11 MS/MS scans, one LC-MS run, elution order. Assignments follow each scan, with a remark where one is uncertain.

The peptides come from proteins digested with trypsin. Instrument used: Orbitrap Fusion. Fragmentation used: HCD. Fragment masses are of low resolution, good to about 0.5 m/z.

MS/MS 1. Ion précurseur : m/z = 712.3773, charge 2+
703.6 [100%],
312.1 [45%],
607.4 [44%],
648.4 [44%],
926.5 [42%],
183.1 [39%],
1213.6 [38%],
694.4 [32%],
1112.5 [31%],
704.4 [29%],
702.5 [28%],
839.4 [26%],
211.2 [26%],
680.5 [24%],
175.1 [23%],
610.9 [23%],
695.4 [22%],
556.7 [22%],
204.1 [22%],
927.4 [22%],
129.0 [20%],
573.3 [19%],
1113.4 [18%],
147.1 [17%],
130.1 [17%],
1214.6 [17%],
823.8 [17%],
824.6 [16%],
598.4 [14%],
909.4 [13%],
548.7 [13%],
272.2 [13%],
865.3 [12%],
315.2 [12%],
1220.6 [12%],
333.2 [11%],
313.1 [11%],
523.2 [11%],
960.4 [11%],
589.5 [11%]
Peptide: PLTWSHNRVEGK [99%]
Bond coverage: 8 of 11
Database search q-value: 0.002
Order not fixed by the main ion series: P1-L2, N7-V9
Matched peaks: 129.0 is y1-H2O, 147.1 is y1, 183.1 is a2, 204.1 is y2, 211.2 is b2, 312.1 is b3, 315.2 is y3-H2O, 333.2 is y3, 556.7 is y9++, 598.4 is y10-H2O++, 607.4 is y10++, 610.9 is b10++, 694.4 is a6, 702.5 is y6, 703.6 is precursor-H2O++, 839.4 is y7, 909.4 is y8-NH3, 926.5 is y8, 927.4 is y8 iso1, 1112.5 is y9, 1113.4 is y9 iso1, 1213.6 is y10, 1214.6 is y10 iso1, 1220.6 is b10

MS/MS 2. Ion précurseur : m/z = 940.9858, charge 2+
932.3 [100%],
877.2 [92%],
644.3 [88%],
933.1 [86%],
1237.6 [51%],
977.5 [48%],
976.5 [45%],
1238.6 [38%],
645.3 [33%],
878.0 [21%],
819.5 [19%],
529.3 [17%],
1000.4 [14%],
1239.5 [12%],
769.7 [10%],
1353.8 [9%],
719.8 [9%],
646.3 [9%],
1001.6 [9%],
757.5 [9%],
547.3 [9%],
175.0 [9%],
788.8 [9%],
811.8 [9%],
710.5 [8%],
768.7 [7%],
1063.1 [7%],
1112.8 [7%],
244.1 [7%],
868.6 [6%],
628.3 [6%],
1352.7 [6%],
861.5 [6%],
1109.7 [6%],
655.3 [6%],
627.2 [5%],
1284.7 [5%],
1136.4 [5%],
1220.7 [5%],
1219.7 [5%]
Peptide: RMQLN(deam)EELRHEVTPK [99%]
Bond coverage: 5 of 14
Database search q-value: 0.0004
Order not fixed by the main ion series: R1-L4, E6-R9, H10-E11, V12-T13, P14-K15
Matched peaks: 244.1 is y2, 529.3 is b4, 627.2 is b5-NH3, 644.3 is b5, 645.3 is b5 iso1, 710.5 is y6, 719.8 is b11++, 819.5 is b13++, 932.3 is precursor-H2O++, 1219.7 is y10-H2O, 1220.7 is y10-NH3, 1237.6 is y10, 1238.6 is y10 iso1, 1352.7 is y11

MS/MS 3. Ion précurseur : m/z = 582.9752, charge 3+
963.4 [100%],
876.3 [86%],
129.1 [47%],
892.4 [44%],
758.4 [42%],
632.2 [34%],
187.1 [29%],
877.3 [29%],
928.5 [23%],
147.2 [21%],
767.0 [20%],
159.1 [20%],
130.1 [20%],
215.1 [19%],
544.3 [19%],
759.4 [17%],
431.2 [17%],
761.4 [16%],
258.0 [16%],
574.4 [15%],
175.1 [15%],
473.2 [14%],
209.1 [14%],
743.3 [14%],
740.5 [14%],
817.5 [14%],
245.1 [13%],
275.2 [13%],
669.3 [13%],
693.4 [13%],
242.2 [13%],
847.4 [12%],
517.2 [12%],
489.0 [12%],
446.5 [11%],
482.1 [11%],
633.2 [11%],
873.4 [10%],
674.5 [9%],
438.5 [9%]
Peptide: ITIKASSGLN(deam)EDEIQK [99%]
Bond coverage: 9 of 15
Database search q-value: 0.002
Order not fixed by the main ion series: I3-G8, E13-I14
Matched peaks: 129.1 is y1-H2O, 147.2 is y1, 187.1 is a2, 215.1 is b2, 275.2 is y2, 517.2 is y4, 632.2 is y5, 633.2 is y5 iso1, 743.3 is y6-H2O, 758.4 is b8, 759.4 is b8 iso1, 761.4 is y6, 767.0 is y14++, 817.5 is y15++, 876.3 is y7, 877.3 is y7 iso1

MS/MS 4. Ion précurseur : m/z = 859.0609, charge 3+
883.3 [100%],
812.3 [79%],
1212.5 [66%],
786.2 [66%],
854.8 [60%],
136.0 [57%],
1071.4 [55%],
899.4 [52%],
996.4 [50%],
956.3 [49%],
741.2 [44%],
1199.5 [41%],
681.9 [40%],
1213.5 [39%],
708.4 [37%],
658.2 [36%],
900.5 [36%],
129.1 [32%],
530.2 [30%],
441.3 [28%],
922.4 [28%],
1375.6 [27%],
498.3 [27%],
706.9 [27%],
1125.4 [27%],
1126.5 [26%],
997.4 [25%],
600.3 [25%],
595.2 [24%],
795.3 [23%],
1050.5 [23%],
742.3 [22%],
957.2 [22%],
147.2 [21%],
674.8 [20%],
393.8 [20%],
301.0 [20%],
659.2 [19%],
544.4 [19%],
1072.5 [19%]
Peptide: NRMQQQLGDQYSELAANEGYMK picked at isotope +1 [99%]
Bond coverage: 15 of 21
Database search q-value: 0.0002
Order not fixed by the main ion series: N1-Q4, N17-E18, G19-M21
Matched peaks: 129.1 is y1-H2O, 136.0 is Imm-Y, 147.2 is y1, 393.8 is b6++, 441.3 is y3 or b7-H2O++, 498.3 is y4, 530.2 is b4, 600.3 is b10++, 658.2 is b5, 659.2 is b5 iso1, 681.9 is b11++, 741.2 is y6, 742.3 is y6 iso1, 786.2 is b6, 795.3 is y7-NH3, 812.3 is y7, 883.3 is y8, 899.4 is b7, 900.5 is b7 iso1, 956.3 is b8, 957.2 is b8 iso1, 996.4 is y9, 997.4 is y9 iso1, 1071.4 is b9, 1072.5 is b9 iso1, 1125.4 is y10, 1199.5 is b10, 1212.5 is y11, 1213.5 is y11 iso1, 1375.6 is y12

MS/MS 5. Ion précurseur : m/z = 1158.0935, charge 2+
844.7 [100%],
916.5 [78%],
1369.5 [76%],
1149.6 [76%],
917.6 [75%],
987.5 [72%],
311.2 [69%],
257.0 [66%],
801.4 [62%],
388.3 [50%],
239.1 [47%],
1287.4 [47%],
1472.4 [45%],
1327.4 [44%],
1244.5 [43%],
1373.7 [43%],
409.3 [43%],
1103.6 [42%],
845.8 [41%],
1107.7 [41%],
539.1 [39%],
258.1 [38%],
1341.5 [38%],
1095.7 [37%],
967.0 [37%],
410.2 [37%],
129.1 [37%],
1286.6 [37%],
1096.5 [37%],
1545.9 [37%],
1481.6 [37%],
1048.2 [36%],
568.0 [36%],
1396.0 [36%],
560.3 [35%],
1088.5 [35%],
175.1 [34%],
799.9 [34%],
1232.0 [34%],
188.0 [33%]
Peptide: QQAVNQTATSDALAN(deam)QLTALQK [85%] or QQAVNQTATSDALANQ(deam)LTALQK [5%]
These differ only in where the modification sits.
Bond coverage: 9 of 21
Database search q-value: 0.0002
Order not fixed by the main ion series: A3-T7, A8-T9, D11-L13, Q16-L17, T18-A19, L20-K22
Matched peaks (first sequence): 129.1 is y1-H2O, 239.1 is b2-H2O, 257.0 is b2, 388.3 is y3, 409.3 is b4-H2O, 560.3 is y5, 801.4 is y7, 916.5 is y8, 987.5 is y9, 1286.6 is y12, 1373.7 is y13, 1545.9 is y15

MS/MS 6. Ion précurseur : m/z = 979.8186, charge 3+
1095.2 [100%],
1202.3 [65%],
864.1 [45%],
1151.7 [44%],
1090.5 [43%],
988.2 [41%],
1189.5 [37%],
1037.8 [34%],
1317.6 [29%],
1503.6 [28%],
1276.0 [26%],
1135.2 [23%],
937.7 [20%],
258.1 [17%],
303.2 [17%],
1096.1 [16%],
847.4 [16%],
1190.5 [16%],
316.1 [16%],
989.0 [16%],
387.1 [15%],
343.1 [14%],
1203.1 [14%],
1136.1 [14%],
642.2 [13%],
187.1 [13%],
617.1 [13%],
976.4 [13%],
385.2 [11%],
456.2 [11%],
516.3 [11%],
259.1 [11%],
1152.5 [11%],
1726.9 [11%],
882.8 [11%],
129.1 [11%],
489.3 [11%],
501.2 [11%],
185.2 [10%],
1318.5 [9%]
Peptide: AGEEFTIDVTFPEEYHAENLKGKAAK(carb) [35%] or AGEEFTIDVTFPEEYHAENLK(carb)GKAAK [30%] or AGEEFTIDVTFPEEYHAENLKGK(carb)AAK [20%]
These differ only in where the modification sits.
Matched peaks (first sequence): 129.1 is b2, 258.1 is b3, 387.1 is b4, 501.2 is y9++ or y13+++, 516.3 is b5-H2O, 617.1 is b6-H2O, 988.2 is y17++, 1037.8 is y18++, 1090.5 is b19++, 1095.2 is y19++, 1151.7 is y20++, 1202.3 is b21-H2O++ or y21++, 1276.0 is y22++

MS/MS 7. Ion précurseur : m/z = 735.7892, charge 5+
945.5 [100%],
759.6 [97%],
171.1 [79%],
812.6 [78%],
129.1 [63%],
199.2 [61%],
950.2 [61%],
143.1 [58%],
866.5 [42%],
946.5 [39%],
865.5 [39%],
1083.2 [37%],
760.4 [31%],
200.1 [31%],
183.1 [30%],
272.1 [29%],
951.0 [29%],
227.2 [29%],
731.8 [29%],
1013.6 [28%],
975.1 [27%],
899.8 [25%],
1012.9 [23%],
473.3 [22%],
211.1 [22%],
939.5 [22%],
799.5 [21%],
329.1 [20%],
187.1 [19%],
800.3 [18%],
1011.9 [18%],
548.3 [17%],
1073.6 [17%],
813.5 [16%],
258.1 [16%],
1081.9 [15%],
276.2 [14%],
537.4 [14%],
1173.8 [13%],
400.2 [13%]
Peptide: VAAGEPLLAQQHIEGHYQVDPSLFKPNADFLLR picked at isotope +1 [80%]
Matched peaks: 143.1 is a2, 171.1 is b2, 400.2 is a5, 473.3 is y8++, 537.4 is y9++, 548.3 is y4, 759.6 is y13++, 866.5 is y15++ or y22+++, 945.5 is y8, 946.5 is y8 iso1, 1011.9 is y17++, 1073.6 is y9, 1083.2 is y28+++, 1173.8 is y20++

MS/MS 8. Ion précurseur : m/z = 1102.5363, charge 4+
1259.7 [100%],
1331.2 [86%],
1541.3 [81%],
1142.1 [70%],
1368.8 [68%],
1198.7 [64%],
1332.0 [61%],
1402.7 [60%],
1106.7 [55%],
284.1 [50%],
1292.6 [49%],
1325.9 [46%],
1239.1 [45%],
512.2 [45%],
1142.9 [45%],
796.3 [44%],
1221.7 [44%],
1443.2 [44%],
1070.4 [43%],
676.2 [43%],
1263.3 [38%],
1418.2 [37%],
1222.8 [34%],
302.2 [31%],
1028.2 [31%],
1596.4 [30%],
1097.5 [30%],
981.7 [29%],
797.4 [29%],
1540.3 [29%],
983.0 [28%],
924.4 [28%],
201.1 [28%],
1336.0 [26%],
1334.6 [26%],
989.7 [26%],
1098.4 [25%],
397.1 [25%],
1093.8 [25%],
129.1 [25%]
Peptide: EATIDVNALAAKQPVTEQEIASYYEQNKNNFM(ox)TPEQFR picked at isotope +3 [85%]
Bond coverage: 10 of 37
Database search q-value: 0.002
Order not fixed by the main ion series: E1-A2, I4-D5, V6-Q13, P14-Q18, A21-Y23, Y24-F31, M32-T33, P34-R38
Matched peaks: 201.1 is b2, 284.1 is b3-H2O, 302.2 is b3, 397.1 is b4-H2O, 512.2 is b5-H2O, 676.2 is y5, 796.3 is b8-H2O, 924.4 is y7, 981.7 is y15++, 1106.7 is y17++ or y27-H2O+++, 1142.1 is y18++, 1198.7 is y19++, 1263.3 is y20++, 1292.6 is y33+++, 1325.9 is b13, 1540.3 is y25++

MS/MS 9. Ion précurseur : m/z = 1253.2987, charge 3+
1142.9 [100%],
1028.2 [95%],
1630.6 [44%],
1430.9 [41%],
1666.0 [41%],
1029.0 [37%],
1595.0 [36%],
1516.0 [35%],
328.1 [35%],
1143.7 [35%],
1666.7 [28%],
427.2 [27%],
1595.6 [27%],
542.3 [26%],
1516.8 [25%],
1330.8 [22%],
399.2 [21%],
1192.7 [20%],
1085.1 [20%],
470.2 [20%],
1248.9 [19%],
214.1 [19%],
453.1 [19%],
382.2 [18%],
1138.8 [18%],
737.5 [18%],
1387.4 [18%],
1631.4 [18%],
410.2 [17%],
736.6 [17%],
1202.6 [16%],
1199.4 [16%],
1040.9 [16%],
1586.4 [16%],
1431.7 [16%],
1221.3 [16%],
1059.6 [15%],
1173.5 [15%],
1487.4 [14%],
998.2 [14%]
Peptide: GGVNVAAGTGISNYINTIPVEEQPEYPGNLELERR picked at isotope +1 [25%] or GGVNVAAGTGISNYINTIPVEEQ(deam)PEYPGNLELERR [20%] or GGVNVAAGTGISNYINTIPVEEQPEYPGN(deam)LELERR [15%] or GGVNVAAGTGISNYIN(deam)TIPVEEQPEYPGNLELERR [10%]
Matched peaks (first sequence): 214.1 is b3, 328.1 is b4, 410.2 is b5-NH3, 427.2 is b5, 470.2 is a6, 542.3 is y9++, 1028.2 is y17++, 1142.9 is b23++, 1248.9 is y21++, 1387.4 is y23++, 1430.9 is y24++, 1487.4 is y25++, 1516.0 is y26++, 1595.0 is y28++, 1630.6 is y29++, 1666.0 is y30++

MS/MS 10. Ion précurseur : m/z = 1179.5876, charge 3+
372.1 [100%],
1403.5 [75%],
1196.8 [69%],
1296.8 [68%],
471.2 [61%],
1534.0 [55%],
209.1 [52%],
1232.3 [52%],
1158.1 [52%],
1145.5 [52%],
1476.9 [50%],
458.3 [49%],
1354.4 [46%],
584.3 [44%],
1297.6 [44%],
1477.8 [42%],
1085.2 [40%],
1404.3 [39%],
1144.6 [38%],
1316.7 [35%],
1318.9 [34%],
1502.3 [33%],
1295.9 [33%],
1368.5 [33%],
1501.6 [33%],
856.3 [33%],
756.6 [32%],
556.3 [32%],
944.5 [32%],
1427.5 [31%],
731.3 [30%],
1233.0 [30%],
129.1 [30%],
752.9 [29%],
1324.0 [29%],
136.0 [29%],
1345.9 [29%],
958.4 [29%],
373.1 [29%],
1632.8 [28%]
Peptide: AHYVLM(ox)NVEAPQEVIDELETTFRFNDAVIR picked at isotope +1 [75%]
Matched peaks: 136.0 is Imm-Y, 209.1 is b2, 372.1 is b3, 373.1 is b3 iso1, 458.3 is y4, 471.2 is b4, 556.3 is y5-NH3 or a5, 584.3 is b5, 731.3 is b6, 856.3 is b15++ or y14++, 944.5 is b8, 1144.6 is b10, 1196.8 is y20++, 1232.3 is y21++, 1296.8 is y22++, 1345.9 is y23++, 1403.5 is y24++, 1476.9 is y25++

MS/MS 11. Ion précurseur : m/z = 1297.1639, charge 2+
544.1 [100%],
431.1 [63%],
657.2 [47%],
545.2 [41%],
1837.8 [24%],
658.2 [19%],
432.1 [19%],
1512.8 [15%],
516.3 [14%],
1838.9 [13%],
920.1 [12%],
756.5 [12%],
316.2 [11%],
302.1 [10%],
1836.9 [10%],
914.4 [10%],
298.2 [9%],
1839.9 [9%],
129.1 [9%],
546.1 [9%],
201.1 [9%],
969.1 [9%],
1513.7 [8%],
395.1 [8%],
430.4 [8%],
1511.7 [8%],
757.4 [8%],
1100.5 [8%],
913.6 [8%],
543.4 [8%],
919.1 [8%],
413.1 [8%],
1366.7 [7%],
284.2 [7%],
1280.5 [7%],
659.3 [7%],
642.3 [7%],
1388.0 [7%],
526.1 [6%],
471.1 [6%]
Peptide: (carb)-SSVDILVPDLPESVADATVATWHK [35%]
Matched peaks: 129.1 is y1-H2O, 284.2 is y2, 432.1 is b4, 642.3 is y5, 658.2 is b6, 659.3 is b6 iso1, 756.5 is y14++, 757.4 is b7, 913.6 is y8, 919.1 is y17++, 1280.5 is a12, 1511.7 is y14, 1836.9 is y17